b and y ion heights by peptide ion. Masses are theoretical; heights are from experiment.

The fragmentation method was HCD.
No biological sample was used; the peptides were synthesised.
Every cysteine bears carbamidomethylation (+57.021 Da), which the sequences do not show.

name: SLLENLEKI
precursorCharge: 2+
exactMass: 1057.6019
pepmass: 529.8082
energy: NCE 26
moz: [132.102,201.123,260.197,314.207,389.239,429.750,443.250,464.261,486.292,502.324,616.366,670.377,745.409,799.420,858.493,927.515,971.577]
h: [7,47,13,11,6,16,4,2,4,4,18,4,42,7,100,3,2]
ion: ["y1","b2","y2","b3","y3","y7²⁺","b4","b8²⁺","y8²⁺","y4","y5","b6","y6","b7","y7","b8","y8"]

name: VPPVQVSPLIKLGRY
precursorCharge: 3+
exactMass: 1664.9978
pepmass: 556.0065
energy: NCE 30
moz: [197.128,294.181,318.695,375.237,395.204,480.305,508.288,521.308,523.821,573.356,636.383,637.385,686.919,735.446,749.467,783.972,959.604,1046.636,1145.704,1273.763]
h: [34,4,6,4,10,6,18,4,6,4,20,28,8,100,6,12,14,14,8,6]
ion: ["b2","b3","y5²⁺","y6²⁺","y3","y8²⁺","y4","b5","y9²⁺","y10²⁺","y5","y11²⁺","y12²⁺","y13²⁺","y6","y14²⁺","y8","y9","y10","y11"]

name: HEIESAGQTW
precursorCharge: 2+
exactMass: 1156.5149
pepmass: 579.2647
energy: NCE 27
moz: [205.097,267.109,306.145,334.156,362.667,380.193,426.696,434.203,477.220,491.225,509.235,596.267,649.294,667.305,724.326,852.385,953.432]
h: [80,21,100,4,11,13,3,1,27,3,19,14,21,37,27,77,49]
ion: ["y1","b2","y2","b6²⁺","b7²⁺","b3","b8²⁺","y3","b9²⁺","y4","b4","b5","y6","b6","b7","b8","b9"]

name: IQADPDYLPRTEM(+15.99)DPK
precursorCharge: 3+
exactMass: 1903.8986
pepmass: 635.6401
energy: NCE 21
moz: [242.150,244.166,313.187,428.214,633.313,635.825,739.353,796.867,831.377,832.385,896.415]
h: [39,19,6,7,5,37,29,14,8,100,7]
ion: ["b2","y2","b3","b4","y10²⁺","b11²⁺","y12²⁺","y13²⁺","b14²⁺","y14²⁺","y15²⁺"]

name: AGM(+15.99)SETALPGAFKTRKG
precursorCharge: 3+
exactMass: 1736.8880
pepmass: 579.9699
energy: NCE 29
moz: [129.066,204.134,276.101,360.235,363.133,368.727,432.756,461.283,481.283,492.176,537.825,573.343,589.378,623.867,664.261,688.388,731.904,736.446,777.345,805.422,833.933,864.505,961.558]
h: [7,2,26,2,8,3,3,7,100,5,28,32,7,72,3,32,97,8,2,6,4,8,56]
ion: ["b2","y2","b3","y3","b4","y6²⁺","y8²⁺","y4","y9²⁺","b5","y10²⁺","y11²⁺","y5","y12²⁺","b7","y13²⁺","y14²⁺","y6","b8","y15²⁺","y16²⁺","y8","y9"]

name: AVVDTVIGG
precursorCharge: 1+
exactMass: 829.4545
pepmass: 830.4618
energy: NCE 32
moz: [171.113,246.145,270.181,385.208,486.256,585.324,698.408]
h: [39,12,35,28,100,32,4]
ion: ["b2","y3","b3","b4","b5","b6","b7"]

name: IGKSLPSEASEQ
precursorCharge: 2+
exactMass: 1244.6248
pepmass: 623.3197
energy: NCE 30
moz: [147.076,171.113,276.119,299.208,363.151,386.240,406.729,434.188,442.248,485.764,499.324,550.285,563.231,596.377,650.263,683.409,747.316,812.451,860.400,883.488,970.520,1075.527,1099.563,1132.548]
h: [100,3,13,8,12,13,5,10,7,4,49,3,3,5,3,6,54,13,2,18,13,2,24,7]
ion: ["y1","b2","y2","b3","y3","b4","b8²⁺","y4","b9²⁺","b10²⁺","b5","b11²⁺","y5","b6","y6","b7","y7","b8","y8","b9","b10","y10","b11","y11"]